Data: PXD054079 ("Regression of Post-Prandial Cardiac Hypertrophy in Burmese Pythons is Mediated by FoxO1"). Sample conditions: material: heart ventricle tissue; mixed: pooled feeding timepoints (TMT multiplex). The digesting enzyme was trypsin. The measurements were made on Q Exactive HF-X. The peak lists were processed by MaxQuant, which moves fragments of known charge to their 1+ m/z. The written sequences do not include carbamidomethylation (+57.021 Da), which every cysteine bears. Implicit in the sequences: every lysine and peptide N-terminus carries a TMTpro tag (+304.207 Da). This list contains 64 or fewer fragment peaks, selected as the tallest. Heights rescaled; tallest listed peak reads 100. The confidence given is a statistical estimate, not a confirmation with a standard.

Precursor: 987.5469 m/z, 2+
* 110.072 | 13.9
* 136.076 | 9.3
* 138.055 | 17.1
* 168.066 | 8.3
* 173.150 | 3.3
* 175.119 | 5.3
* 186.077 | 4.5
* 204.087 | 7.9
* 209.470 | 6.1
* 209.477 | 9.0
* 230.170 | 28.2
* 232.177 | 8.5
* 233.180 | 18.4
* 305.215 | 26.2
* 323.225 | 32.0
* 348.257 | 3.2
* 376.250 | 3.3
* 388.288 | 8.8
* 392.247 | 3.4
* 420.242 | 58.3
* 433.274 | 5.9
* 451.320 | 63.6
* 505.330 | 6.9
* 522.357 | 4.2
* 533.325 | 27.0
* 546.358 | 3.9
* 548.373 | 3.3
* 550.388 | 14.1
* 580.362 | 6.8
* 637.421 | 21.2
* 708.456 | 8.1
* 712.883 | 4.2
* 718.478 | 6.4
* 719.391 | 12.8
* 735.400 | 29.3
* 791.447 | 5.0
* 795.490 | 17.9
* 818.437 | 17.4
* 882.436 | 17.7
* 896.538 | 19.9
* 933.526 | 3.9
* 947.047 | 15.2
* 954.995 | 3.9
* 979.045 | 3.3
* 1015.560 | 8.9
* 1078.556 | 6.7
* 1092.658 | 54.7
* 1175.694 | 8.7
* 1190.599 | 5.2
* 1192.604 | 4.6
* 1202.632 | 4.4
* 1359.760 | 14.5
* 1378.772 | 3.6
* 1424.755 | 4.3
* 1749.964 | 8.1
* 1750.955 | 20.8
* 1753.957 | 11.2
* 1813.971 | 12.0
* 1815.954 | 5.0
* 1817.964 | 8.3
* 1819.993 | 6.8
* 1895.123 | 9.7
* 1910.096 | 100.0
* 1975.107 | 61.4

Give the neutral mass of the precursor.
Neutral mass: 1973.079 Da; formula: (m/z − 1.00728) × 2.

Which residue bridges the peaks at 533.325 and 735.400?
The separation is 202.075, consistent with tryptophan (W) with oxidation at residue mass 202.074.

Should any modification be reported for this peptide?
Yes: oxidation on W3 and oxidation on M4.

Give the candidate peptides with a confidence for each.
DLW[Oxidation]M[Oxidation]PVTSASVK [0.90]

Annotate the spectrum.
451.320 [y1]; 420.242 [b1]; 1092.658 [y8]; 735.400 [b3]; 533.325 [b2]; 305.215 [whole tag]; 637.421 [y3]; 896.538 [y6]; 795.490 [y5]; 882.436 [b4]; 818.437 [b4-CH4SO]; 550.388 [y2]; 1175.694 [y9-CH4SO]; 708.456 [y4]; 505.330 [a2]; 1078.556 [b6]; 1202.632 [b8-CH4SO]; 392.247 [a1]

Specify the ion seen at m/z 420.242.
At m/z 420.242 the ion is b1, which denotes the first residue (D), charge 1+.

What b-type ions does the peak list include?
b1, b2, b3, b4 and b6.

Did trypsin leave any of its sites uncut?
Count: 0.